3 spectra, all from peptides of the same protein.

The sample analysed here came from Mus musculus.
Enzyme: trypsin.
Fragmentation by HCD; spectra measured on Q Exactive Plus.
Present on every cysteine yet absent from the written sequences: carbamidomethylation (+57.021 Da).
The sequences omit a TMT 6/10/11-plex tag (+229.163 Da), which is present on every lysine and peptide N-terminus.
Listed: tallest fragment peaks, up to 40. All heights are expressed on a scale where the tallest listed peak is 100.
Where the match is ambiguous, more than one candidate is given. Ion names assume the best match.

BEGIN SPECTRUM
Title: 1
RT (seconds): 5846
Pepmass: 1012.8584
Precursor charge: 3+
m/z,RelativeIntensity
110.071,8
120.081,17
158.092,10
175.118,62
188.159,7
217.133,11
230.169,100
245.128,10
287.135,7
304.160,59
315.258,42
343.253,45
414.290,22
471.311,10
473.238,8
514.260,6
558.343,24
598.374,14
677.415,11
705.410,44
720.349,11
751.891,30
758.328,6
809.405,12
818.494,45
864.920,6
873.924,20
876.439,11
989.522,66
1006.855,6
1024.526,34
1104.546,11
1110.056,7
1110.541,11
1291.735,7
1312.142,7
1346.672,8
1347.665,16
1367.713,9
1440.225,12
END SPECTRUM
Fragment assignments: y1 +R = 175.118 | y2 +E = 304.160 | y6 = 720.349 | y8 +GV = 876.439 | y9 +L = 989.522 | y10 +D = 1104.546 | y12 +LE = 1346.672 | y13(2+) +R = 751.891 | y14(2+) +D = 809.405 | y15(2+) +E = 873.924 | y23(2+) = 1312.142 | y24(2+) +A = 1347.665 | b1 +I = 343.253 | b2 +A = 414.290 | b3 +G = 471.311 | b4 +S = 558.343 | b5 +F = 705.410 | b6 +L = 818.494 | b16(2+) = 1024.526 | y1-NH3 = 158.092 | y2-NH3 = 287.135 | y15-H2O(2+) = 864.920 | a1 = 315.258 | a5 = 677.415 | prec-H2O(3+) = 1006.855 | internal PF-CO = 217.133 | internal PF = 245.128 | internal PFLD = 473.238 | internal EDRL = 514.260 | immonium F = 120.081 | whole tag = 230.169
Best match: IAGSFLPFLDEDRLEDLGVSSLEER
Estimated confidence: confident, 99%
Alternatives: nothing close

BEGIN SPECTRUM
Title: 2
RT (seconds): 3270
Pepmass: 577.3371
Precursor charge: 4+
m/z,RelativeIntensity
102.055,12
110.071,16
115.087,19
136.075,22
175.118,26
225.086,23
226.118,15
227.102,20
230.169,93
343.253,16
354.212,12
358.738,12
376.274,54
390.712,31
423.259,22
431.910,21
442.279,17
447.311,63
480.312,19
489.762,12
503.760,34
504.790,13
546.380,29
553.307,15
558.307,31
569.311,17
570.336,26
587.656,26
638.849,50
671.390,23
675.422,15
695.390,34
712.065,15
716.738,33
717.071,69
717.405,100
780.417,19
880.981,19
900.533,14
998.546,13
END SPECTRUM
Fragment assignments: y1 +K = 376.274 | y2 +A = 447.311 | y3 +V = 546.380 | y4 +E = 675.422 | y6 +PQ = 900.533 | b2(2+) +KE = 358.738 | b3(2+) +E = 423.259 | b4(2+) +Y = 504.790 | b5(2+) +E = 569.311 | b6(3+) +R = 431.910 | b10(2+) = 880.981 | b10(3+) = 587.656 | b6-NH3(2+) = 638.849 | b7-NH3(2+) = 695.390 | immonium E = 102.055 | immonium Y = 136.075 | whole tag = 230.169
Best match: KEEYERLPQEVAK
Estimated confidence: confident, 99%
Alternatives: nothing close

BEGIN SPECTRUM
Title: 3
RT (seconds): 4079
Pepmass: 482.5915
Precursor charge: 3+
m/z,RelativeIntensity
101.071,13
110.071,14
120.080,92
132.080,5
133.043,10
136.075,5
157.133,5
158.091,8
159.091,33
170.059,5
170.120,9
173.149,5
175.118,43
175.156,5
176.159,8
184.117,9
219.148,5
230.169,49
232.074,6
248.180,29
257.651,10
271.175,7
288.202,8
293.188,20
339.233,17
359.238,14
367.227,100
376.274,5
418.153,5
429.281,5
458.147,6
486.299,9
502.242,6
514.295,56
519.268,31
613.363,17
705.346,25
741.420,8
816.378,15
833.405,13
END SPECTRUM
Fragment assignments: y1 +R = 175.118 | y2 +L = 288.202 | y3 +A = 359.238 | y4 +C = 519.268 | y5 +W = 705.346 | y6 +Q = 833.405 | b1 +H = 367.227 | b1(2+) = 184.117 | b2 +F = 514.295 | b2(2+) = 257.651 | b3 +V = 613.363 | b4 +Q = 741.420 | y1-NH3 = 158.091 | y2-NH3 = 271.175 | y4-NH3 = 502.242 | y6-NH3 = 816.378 | a1 = 339.233 | a2 = 486.299 | internal CA = 232.074 | internal WCA = 418.153 | immonium Q = 101.071 | immonium H = 110.071 | immonium F = 120.080 | immonium C(cam) = 133.043 | immonium W = 159.091 | whole tag = 230.169
Best match: HFVQWCALR
Estimated confidence: confident, 99%
Alternatives: nothing close

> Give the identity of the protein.
Deoxynucleoside triphosphate triphosphohydrolase SAMHD1 (Samhd1, Q60710).

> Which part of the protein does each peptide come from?
IAGSFLPFLDEDRLEDLGVSSLEER (105-129), KEEYERLPQEVAK (512-524), HFVQWCALR (610-618).

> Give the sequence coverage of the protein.
They account for 47 of the protein's 658 residues (7%).